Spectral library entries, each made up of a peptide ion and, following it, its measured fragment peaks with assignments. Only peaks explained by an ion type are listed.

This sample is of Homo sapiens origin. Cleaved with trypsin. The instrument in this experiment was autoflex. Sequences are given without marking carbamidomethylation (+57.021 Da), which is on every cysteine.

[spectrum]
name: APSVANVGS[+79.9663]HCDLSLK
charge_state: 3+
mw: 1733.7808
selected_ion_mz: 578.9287
|MZ|intensity|Annotation|
|:---|:---|:---|
|347.232|57|y3|
|540.273|77|b6|
|546.274|74|parent-98^3|
|546.610|104|parent-98^3+i|
|555.254|999|y15^3|
|641.815|156|y12-98^2|
|655.273|86|y11^2|
|690.803|148|y12^2|
|734.859|398|y14-98^2|
|735.364|425|y6|
|740.334|135|y13^2|
|783.387|143|y15-98^2|
|783.851|453|y14^2|
|832.376|106|y15^2|
|998.474|85|y9-98|
|1096.456|70|y9|
Assignment confidence: high

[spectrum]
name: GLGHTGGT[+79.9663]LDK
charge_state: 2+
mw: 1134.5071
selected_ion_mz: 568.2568
|MZ|intensity|Annotation|
|:---|:---|:---|
|244.127|64|y2-18|
|357.212|54|y3-18|
|365.191|102|b4|
|405.711|153|y8-98^2|
|434.219|195|y9-98^2|
|446.219|64|b10-98^2|
|454.693|72|y8^2|
|466.241|115|b5|
|519.271|999|parent-98^2|
|559.253|116|parent-18^2|
|572.300|295|y6-98|
|663.319|71|b8-98|
|670.282|93|y6|
|673.347|443|y7-98|
|771.317|179|y7|
|810.392|56|y8-98|
|867.426|254|y9-98|
|891.423|213|b10-98|
|908.398|65|y8|
|965.404|130|y9|
|989.396|198|b10|
Assignment confidence: high

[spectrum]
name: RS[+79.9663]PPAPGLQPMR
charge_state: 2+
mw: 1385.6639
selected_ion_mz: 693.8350
|MZ|intensity|Annotation|
|:---|:---|:---|
|306.099|24|b2-18|
|324.104|412|b2|
|386.184|14|y3-17|
|403.213|22|y3|
|561.251|21|a5|
|589.245|58|b5|
|644.848|999|parent-98^2|
|684.830|28|parent-18^2|
|685.325|43|parent-17^2|
|686.307|61|b6|
|798.422|57|y7|
|856.408|16|b8|
|886.484|25|b9-98|
|966.514|29|y9|
|984.462|50|b9|
|1063.568|465|y10|
|1114.579|23|b11-98|
|1132.595|25|y11-98|
|1212.553|15|b11|
Assignment confidence: high